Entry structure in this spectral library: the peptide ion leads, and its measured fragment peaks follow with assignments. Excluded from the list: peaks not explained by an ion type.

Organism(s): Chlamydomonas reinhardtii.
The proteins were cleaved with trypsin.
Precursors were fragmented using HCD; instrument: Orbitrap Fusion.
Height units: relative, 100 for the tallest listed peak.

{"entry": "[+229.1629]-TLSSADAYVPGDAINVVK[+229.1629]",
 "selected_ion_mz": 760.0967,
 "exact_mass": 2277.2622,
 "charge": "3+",
 "data": [[1141.6797, 86, "y9"], [1137.5979, 64, "b9"], [1124.6576, 8, "y9-NH3"], [1044.6285, 6, "y8"], [1038.5338, 92, "b8"], [1010.5388, 15, "a8"], [987.5956, 10, "y7"], [875.4680, 100, "b7"], [872.5794, 9, "y6"], [804.4304, 51, "b6"], [801.5436, 16, "y5"], [688.4583, 57, "y4"], [618.3717, 8, "b4"], [574.4128, 16, "y3"], [571.3418, 19, "y9++"], [568.2744, 9, "int PGDAIN"], [531.3361, 8, "b3"], [475.3456, 60, "y2"], [454.2316, 12, "int PGDAI"], [376.2762, 50, "y1"], [341.1448, 35, "int PGDA"], [270.1087, 21, "int PGD"], [230.1708, 26, "cleaved tag"], [197.1287, 10, "int VP"], [169.1336, 11, "int VP-CO"], [136.0757, 55, "immonium Y"]]}
How sure: 0.98

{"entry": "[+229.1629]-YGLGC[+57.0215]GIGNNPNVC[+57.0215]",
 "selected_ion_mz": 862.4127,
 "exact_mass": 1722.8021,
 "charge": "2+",
 "data": [[1446.7075, 8, "b12"], [1235.6045, 100, "b10"], [1218.5784, 20, "b10-NH3"], [1217.5905, 6, "b10-H2O"], [1207.6094, 18, "a10"], [1121.5621, 62, "b9"], [1093.5654, 7, "a9"], [1007.5177, 32, "b8"], [950.4983, 71, "b7"], [922.5040, 42, "a7"], [837.4130, 78, "b6"], [780.3920, 32, "b5"], [752.3987, 14, "a5"], [620.3625, 16, "b4"], [563.3398, 26, "b3"], [535.3474, 9, "a3"], [489.2124, 36, "y4"], [472.1880, 19, "y4-NH3"], [450.2545, 10, "b2"], [393.2346, 12, "b1"], [311.1714, 33, "int PNV"], [286.1145, 6, "int GNN"], [278.1174, 23, "y2"], [230.1707, 30, "cleaved tag"], [212.1032, 55, "int NP"], [184.1076, 9, "int NP-CO"], [179.0488, 29, "y1"]]}
How sure: 0.99

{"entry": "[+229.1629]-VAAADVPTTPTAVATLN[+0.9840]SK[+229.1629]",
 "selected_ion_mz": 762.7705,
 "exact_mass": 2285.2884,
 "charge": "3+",
 "data": [[1231.7130, 6, "y10"], [1213.7014, 2, "y10-H2O"], [1055.5968, 25, "b9"], [1037.5856, 10, "b9-H2O"], [1033.6160, 3, "y8"], [962.5751, 9, "y7"], [954.5493, 9, "b8"], [944.5641, 3, "y7-H2O"], [936.5387, 4, "b8-H2O"], [863.5061, 25, "y6"], [853.5009, 2, "b7"], [845.4960, 6, "y6-H2O"], [792.4689, 27, "y5"], [774.4600, 3, "y5-H2O"], [756.4470, 100, "b6"], [728.4529, 4, "a6"], [691.4210, 26, "y4"], [657.3788, 55, "b5"], [616.3617, 2, "y10++"], [607.3537, 2, "y10-H2O++"], [578.3361, 69, "y3"], [569.2945, 3, "int PTTPTA"], [561.3095, 3, "y3-NH3"], [542.3575, 4, "b4"], [541.2985, 3, "int PTAVAT"], [498.2566, 2, "int PTTPT"], [471.3160, 4, "b3"], [463.3087, 46, "y2"], [440.2517, 3, "int PTAVA"], [400.2758, 2, "b2"], [376.2763, 12, "y1"], [369.2139, 8, "int PTAV"], [329.2394, 3, "b1"], [300.1558, 3, "int PTT"], [282.1451, 14, "int PTT-H2O"], [272.1609, 2, "int TAV"], [270.1453, 10, "int PTA"], [254.1504, 3, "int TAV-H2O"], [252.1346, 12, "int PTA-H2O"], [230.1705, 5, "cleaved tag"], [199.1081, 6, "int PT"], [181.0975, 16, "int PT-H2O"], [171.1131, 5, "int AV"]]}
How sure: 0.99

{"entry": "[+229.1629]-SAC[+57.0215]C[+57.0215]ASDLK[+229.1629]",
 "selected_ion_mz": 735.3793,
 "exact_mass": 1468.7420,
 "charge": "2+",
 "data": [[1153.5562, 22, "y8"], [1094.4940, 18, "b8"], [1082.5172, 25, "y7"], [981.3961, 100, "b7"], [922.4872, 16, "y6"], [866.3738, 12, "b6"], [779.3401, 17, "b5"], [762.4598, 16, "y5"], [726.3675, 32, "prec-H2O++"], [708.3034, 13, "b4"], [691.4220, 12, "y4"], [680.3132, 8, "a4"], [548.2752, 15, "b3"], [489.3617, 79, "y2"], [388.2408, 14, "b2"], [376.2760, 38, "y1"], [360.2457, 10, "a2"], [317.2000, 18, "b1"], [230.1702, 89, "cleaved tag"]]}
How sure: 0.99